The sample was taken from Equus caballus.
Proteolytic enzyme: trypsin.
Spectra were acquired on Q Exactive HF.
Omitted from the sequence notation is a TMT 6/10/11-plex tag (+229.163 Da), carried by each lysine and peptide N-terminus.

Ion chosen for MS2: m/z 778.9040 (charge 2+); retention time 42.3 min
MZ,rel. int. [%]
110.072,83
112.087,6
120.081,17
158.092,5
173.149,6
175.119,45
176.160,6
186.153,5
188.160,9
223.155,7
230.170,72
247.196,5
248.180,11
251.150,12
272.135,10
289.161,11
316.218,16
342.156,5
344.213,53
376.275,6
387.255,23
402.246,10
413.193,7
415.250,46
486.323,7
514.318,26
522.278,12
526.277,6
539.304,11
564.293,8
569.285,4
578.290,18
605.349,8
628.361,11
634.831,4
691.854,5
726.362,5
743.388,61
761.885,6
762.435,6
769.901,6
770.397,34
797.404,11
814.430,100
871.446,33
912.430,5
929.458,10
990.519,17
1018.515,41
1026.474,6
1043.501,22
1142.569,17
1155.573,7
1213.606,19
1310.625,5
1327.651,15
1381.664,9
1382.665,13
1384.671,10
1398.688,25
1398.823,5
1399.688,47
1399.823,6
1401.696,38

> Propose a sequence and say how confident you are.
NAVNDAGFHLNR
Match probability: 99%
Competing matches: none close

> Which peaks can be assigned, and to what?
110.07 (imm. H); 112.09 (imm. R-NH3); 120.08 (imm. F); 158.09 (y1-NH3); 175.12 (y1); 223.16 (internal-HL-CO); 230.17 (intact tag); 251.15 (internal-HL); 272.14 (y2-NH3); 289.16 (y2); 316.22 (a1); 342.16 (internal-GFH); 344.21 (b1); 387.26 (a2); 402.25 (y3); 413.19 (internal-AGFH); 415.25 (b2); 486.32 (a3); 514.32 (b3); 522.28 (y4-NH3); 539.30 (y4); 569.29 (b9-H2O^2+); 578.29 (b9^2+); 628.36 (b4); 634.83 (b10^2+); 691.85 (b11^2+); 726.36 (b5-NH3); 743.39 (b5); 769.90 (p-H2O^2+); 770.40 (p-NH3^2+); 797.40 (b6-NH3); 814.43 (b6); 871.45 (b7); 912.43 (y8-NH3); 929.46 (y8); 990.52 (a8); 1018.52 (b8); 1026.47 (y9-NH3); 1043.50 (y9); 1142.57 (y10); 1155.57 (b9); 1213.61 (y11)

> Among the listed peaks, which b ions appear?
b1, b2, b3, b4, b5, b6, b7, b8, b9, b10 and b11.

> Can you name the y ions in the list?
y1, y2, y3, y4, y8, y9, y10 and y11.

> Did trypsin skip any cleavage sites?
Count: 0.